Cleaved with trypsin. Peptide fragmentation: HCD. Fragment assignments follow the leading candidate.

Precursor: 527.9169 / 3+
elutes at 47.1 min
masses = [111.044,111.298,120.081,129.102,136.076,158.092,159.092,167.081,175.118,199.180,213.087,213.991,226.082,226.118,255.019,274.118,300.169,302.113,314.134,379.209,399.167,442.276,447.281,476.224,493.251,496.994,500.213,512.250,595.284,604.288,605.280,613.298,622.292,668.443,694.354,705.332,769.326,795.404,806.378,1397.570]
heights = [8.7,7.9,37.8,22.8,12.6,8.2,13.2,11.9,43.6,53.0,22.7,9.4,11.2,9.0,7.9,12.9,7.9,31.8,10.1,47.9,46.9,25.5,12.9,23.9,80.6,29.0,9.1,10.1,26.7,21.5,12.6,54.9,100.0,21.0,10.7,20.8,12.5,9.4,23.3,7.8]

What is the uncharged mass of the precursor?
1580.729 Da [(m/z − 1.00728) × 3].

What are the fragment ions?
Imm-F 120.081; y1-NH3 158.092; Imm-W 159.092; y1 175.118; internal PD 213.087; internal DW-CO 274.118; internal WL 300.169; internal DW 302.113; b3 314.134; y3 379.209; internal PDW 399.167; y4-NH3 476.224; y4 493.251; b4 500.213; internal PDWL 512.250; b5-H2O 595.284; y5-H2O 604.288; b5 613.298; y5 622.292; b6-H2O 694.354; y6-CH4SO 705.332; y6 769.326; b7-H2O 795.404; y7-CH4SO 806.378

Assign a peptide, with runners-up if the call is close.
TPDWLVTM[+15.9949]ENGFR (99%)

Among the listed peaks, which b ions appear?
b3, b4 and b5.

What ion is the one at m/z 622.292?
Ion y5 is the peak at m/z 622.292: the last 5 residues (ENGFR), charge 1+.